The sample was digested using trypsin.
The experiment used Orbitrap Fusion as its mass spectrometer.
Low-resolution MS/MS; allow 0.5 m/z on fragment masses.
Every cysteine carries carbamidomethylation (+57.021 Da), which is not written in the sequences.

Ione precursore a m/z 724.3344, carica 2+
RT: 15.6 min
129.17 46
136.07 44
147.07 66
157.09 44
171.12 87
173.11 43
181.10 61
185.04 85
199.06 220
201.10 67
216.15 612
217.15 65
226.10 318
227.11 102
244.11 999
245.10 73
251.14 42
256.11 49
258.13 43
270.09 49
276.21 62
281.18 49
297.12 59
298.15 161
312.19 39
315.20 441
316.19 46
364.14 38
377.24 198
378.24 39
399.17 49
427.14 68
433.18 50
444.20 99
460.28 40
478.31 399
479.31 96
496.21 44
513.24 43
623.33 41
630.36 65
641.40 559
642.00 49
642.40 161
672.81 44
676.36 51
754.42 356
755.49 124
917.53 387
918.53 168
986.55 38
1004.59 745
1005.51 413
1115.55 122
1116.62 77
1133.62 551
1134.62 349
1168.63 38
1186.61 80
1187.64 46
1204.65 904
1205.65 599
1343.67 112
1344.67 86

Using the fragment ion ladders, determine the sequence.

The neutral mass is 1446.654 Da for the 2+ precursor at m/z 724.3344.

y ladder (C-terminus first), start = water + proton (19.018):
y1 147.07: +128.05 = K/Q
y2 276.21: +129.14 = E
y3 377.24: +101.03 = T
y4 478.31: +101.07 = T
y5 641.40: +163.09 = Y
y6 754.42: +113.02 = L/I
y7 917.53: +163.11 = Y
y8 1004.59: +87.06 = S
y9 1133.62: +129.03 = E
y10 1204.65: +71.03 = A
Mass difference, last y ion to MH+: 243.01 = perhaps D + K/Q, or E + N, or G + W, or R + S (order unknown)

b-ion ladder, read starting at the N-terminus, from a single proton (1.007):
b2 244.11: +243.10 = perhaps D + K/Q, or E + N, or G + W, or R + S (order unknown)
b3 315.20: +71.09 = A
b4 444.20: +129.00 = E

The steps fix [243.10 Da]AESYLYTTE(K/Q), where a mass stands for residues that they leave open. L = Leu or Ile.

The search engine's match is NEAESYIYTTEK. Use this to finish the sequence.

243.10 Da is NE, whose residues add up to 243.086.
The peptide's calculated mass is 1446.651 Da.

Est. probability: 99%
Marked peaks:
147.07	y1
276.21	y2
377.24	y3
478.31	y4
641.40	y5
754.42	y6
917.53	y7
1004.59	y8
1133.62	y9
1204.65	y10
244.11	b2
315.20	b3
444.20	b4
129.17	y1-H2O
258.13	y2-H2O
460.28	y4-H2O
623.33	y5-H2O
986.55	y8-H2O
1115.55	y9-H2O
1186.61	y10-H2O
226.10	b2-H2O
297.12	b3-H2O
298.15	b3-NH3
427.14	b4-NH3
513.24	b5-H2O
676.36	b6-H2O
216.15	a2
136.07	immonium Y
378.24	y3 iso1
479.31	y4 iso1
755.49	y6 iso1
918.53	y7 iso1
1005.51	y8 iso1
1134.62	y9 iso1
1205.65	y10 iso1